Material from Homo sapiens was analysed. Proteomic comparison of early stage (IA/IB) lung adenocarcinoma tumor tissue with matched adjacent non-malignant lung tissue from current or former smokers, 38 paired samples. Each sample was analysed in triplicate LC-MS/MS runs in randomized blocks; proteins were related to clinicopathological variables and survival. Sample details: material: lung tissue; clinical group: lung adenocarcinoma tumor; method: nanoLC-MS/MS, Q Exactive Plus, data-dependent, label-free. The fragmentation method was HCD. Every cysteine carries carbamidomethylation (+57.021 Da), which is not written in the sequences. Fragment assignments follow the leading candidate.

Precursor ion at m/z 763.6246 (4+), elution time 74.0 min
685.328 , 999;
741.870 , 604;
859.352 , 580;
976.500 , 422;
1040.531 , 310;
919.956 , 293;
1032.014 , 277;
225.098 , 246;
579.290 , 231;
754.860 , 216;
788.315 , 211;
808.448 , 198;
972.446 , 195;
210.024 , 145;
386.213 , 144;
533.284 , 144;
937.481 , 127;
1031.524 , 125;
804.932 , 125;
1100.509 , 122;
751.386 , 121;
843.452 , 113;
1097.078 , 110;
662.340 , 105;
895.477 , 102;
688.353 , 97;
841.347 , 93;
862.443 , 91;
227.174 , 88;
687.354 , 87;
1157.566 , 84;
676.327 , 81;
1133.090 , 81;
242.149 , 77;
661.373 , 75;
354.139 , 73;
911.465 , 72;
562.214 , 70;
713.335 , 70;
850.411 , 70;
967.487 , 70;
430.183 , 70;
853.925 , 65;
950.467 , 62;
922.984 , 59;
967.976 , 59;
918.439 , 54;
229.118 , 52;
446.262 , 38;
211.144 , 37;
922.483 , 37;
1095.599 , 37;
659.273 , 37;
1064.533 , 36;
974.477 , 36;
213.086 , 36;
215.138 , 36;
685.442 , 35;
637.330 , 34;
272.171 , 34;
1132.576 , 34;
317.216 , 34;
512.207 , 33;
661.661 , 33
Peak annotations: 317.22 [y3], 446.26 [y4], 808.45 [y7], 895.48 [y8], 1095.60 [y10], 804.93 [y14 2+], 862.44 [y15 2+], 919.96 [y16 2+], 976.50 [y17 2+], 1040.53 [y18 2+], 1097.08 [y19 2+], 1132.58 [y20 2+], 741.87 [y26 4+], 225.10 [b2], 354.14 [b3], 512.21 [b5], 659.27 [b6], 788.32 [b7], 859.35 [b8], 430.18 [b8 2+], 972.45 [b9], 1100.51 [b10], 853.93 [y15-NH3 2+], 967.49 [y17-H2O 2+], 967.98 [y17-NH3 2+], 1031.52 [y18-H2O 2+], 1032.01 [y18-NH3 2+], 841.35 [b8-H2O], 229.12 [LD internal], 242.15 [IQ internal]
Top candidate: SHEGTFEAIQLDDERIDSLSSFKEAVK
Certainty: almost certain
Modified residues: none | Calculated monoisotopic mass: 3050.4833 Da | Species: Homo sapiens